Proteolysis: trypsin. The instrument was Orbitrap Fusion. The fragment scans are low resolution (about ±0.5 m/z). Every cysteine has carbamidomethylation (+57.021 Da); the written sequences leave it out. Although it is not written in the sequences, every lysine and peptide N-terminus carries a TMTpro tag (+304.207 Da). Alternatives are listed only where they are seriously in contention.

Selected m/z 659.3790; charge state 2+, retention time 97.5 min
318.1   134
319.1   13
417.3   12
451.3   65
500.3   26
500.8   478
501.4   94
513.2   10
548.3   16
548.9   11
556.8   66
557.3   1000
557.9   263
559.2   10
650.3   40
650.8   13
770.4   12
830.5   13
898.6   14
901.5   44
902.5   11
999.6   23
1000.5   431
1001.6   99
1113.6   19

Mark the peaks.
318.1,y2
417.3,y3
548.3,b3
830.5,b6
901.5,b7
1000.5,b8
1113.6,b9
650.3,parent-H2O^2
902.5,b7+i
1001.6,b8+i

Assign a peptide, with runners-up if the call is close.
VGSPNAAVLW - near certain, 99%

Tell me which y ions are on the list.
y2 and y3.

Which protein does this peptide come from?
Sulfhydryl oxidase (QSOX1, H9YYW9), residues 467 to 476 (other genes whose proteins hold it: 1).

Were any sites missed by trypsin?
Missed cleavages: none.